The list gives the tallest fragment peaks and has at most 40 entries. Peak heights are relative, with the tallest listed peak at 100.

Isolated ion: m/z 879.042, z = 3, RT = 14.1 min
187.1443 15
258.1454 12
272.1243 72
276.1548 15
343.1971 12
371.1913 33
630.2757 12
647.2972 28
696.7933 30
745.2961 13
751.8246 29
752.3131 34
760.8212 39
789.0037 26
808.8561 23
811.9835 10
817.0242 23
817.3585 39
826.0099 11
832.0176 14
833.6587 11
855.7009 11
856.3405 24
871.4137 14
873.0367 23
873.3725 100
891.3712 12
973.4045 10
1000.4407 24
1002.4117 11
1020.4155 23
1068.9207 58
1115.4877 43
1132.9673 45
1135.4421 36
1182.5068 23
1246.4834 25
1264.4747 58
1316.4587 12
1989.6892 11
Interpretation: AAEVKNEEEDQKEDEEDQNEEK
Reliability: confident
PTMs: none; Formula: C104H163N29O51; Calculated monoisotopic mass: 2634.1053 Da; Bonds covered: 12 of 21; Protein: High mobility group nucleosome-binding domain-containing protein 5 (HMGN5, P82970); Protein positions: 120-141; Measured neutral mass: 2634.104 Da; Order taken from the database: A1-E3, N6-E8, E9-D10, E16-D17, Q18-E20, E21-K22
Explained peaks: [(276.1548, "y2 +EK"), (647.2972, "y5 +QNE"), (891.3712, "y7 +ED"), (1020.4155, "y8 +E"), (1135.4421, "y9 +D"), (1264.4747, "y10 +E"), (696.7933, "y11^2 +K"), (760.8212, "y12^2 +Q"), (1068.9207, "y17^2"), (1132.9673, "y18^2 +K"), (1182.5068, "y19^2 +V"), (272.1243, "b3 +AAE"), (371.1913, "b4 +V"), (871.4137, "b8"), (1115.4877, "b10 +ED"), (258.1454, "y2-18"), (630.2757, "y5-17"), (745.2961, "y6-17"), (1002.4117, "y8-18"), (1246.4834, "y10-18"), (751.8246, "y12-18^2"), (752.3131, "y12-17^2"), (343.1971, "a4"), (873.0367, "precursor-18^3"), (873.3725, "precursor-17^3")]

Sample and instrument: The sample comes from Homo sapiens. Conditions of this sample: material: peripheral blood mononuclear cell nuclear extract; treatment: none (nuclear proteome); extract: nuclear extract, FASP digest; method: label-free, SAX fractionation; fraction: SAX pH 3. How were the ions fragmented? By HCD.